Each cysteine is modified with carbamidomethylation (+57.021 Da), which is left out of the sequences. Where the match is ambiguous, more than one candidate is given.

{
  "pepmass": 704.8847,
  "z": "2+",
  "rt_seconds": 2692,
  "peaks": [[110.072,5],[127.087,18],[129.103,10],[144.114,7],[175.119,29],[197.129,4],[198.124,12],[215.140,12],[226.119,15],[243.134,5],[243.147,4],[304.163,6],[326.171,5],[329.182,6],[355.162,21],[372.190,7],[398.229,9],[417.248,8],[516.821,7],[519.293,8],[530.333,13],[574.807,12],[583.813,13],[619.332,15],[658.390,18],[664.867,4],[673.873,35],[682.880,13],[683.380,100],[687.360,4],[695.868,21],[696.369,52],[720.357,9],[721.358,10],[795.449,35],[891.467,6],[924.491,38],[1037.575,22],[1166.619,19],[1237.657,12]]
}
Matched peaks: [(175.119, "y1 +R"), (304.163, "y2 +E"), (417.248, "y3 +L"), (530.333, "y4 +L"), (658.390, "y5 +Q"), (795.449, "y6 +H"), (398.229, "y6^2"), (924.491, "y7 +E"), (1037.575, "y8 +I"), (519.293, "y8^2"), (1166.619, "y9 +E"), (583.813, "y9^2"), (1237.657, "y10 +A"), (619.332, "y10^2"), (243.147, "b2 +K[+43.0058]A"), (372.190, "b3 +E"), (574.807, "y9-H2O^2"), (226.119, "b2-NH3"), (355.162, "b3-NH3"), (144.114, "a1"), (696.369, "p-NH3^2"), (215.140, "internal EI-CO"), (243.134, "internal EI"), (110.072, "imm H")]
Peptide: K[+43.0058]AEIEHQLLER - 65%; [+43.0058]-KAEIEHQLLER - 10%; [+43.0058]-KAELEHQLLER - 10%
Observed mass: 1407.755 Da

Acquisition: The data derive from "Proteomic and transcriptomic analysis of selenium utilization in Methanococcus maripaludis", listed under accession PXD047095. The sample material stems from Methanococcus maripaludis. Proteolysis: trypsin. MS2 spectra: HCD, acquired on Q Exactive.